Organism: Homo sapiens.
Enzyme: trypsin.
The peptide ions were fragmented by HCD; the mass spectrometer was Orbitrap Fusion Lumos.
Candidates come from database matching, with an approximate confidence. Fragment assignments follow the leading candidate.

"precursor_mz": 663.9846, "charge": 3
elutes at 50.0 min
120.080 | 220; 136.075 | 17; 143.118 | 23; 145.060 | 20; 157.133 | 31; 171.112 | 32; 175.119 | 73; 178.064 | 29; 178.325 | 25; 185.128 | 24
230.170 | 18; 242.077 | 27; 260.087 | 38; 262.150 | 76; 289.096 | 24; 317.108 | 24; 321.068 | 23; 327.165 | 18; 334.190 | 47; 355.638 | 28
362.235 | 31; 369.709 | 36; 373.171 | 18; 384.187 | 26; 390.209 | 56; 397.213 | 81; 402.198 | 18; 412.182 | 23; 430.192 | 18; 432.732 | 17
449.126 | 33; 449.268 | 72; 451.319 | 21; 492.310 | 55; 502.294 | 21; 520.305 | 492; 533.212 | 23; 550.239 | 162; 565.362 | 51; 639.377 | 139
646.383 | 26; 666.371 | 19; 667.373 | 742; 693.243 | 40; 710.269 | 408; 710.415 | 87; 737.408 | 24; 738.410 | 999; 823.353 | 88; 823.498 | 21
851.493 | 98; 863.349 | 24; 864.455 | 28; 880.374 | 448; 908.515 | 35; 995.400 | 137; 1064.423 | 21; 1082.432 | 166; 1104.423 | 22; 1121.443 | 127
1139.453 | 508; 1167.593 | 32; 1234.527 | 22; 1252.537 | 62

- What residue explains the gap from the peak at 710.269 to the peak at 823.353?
  The gap amounts to 113.084; the matching residue is leucine or isoleucine (L/I) at residue mass 113.084.

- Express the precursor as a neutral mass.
  Multiplying (m/z − 1.00728) by 3 gives a neutral mass of 1988.932 Da.

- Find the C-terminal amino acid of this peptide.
  R, arginine.

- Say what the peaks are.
  175.12 (y1 +R) | 262.15 (y2 +S) | 390.21 (y3 +Q) | 550.24 (y4 +C[Carbamidomethyl]) | 710.27 (y5 +C[Carbamidomethyl]) | 355.64 (y5++) | 823.35 (y6 +L) | 412.18 (y6++) | 880.37 (y7 +G) | 995.40 (y8 +D) | 1082.43 (y9 +S) | 1139.45 (y10 +G) | 1252.54 (y11 +I) | 362.24 (b1 +[TMTpro]-G) | 449.27 (b2 +S) | 520.31 (b3 +A) | 667.37 (b4 +F) | 738.41 (b5 +A) | 851.49 (b6 +I) | 908.52 (b7 +G) | 1167.59 (b10 +SDG) | 533.21 (y4-NH3) | 693.24 (y5-NH3) | 863.35 (y7-NH3) | 1064.42 (y9-H2O) | 1121.44 (y10-H2O) | 1234.53 (y11-H2O) | 502.29 (b3-H2O) | 492.31 (a3) | 639.38 (a4) | 710.42 (a5) | 823.50 (a6) | 143.12 (internal IG-CO) | 145.06 (internal GS) | 157.13 (internal AI-CO) | 171.11 (internal IG) | 185.13 (internal AI) | 242.08 (internal GSD-H2O) | 260.09 (internal GSD) | 289.10 (internal C[Carbamidomethyl]Q) | 317.11 (internal GSDG) | 321.07 (internal C[Carbamidomethyl]C[Carbamidomethyl]) | 373.17 (internal IGSD) | 449.13 (internal C[Carbamidomethyl]C[Carbamidomethyl]Q) | 120.08 (immonium F)

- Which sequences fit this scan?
    [TMTpro]-GSAFAIGSDGLC[Carbamidomethyl]C[Carbamidomethyl]QSR (secure)

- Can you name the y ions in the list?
  y1, y2, y3, y4, y5, y6, y7, y8, y9, y10 and y11.

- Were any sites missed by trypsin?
  Zero missed sites.

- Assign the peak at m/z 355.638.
  m/z 355.638 = y5++; the last 5 residues (CCQSR), charge 2+.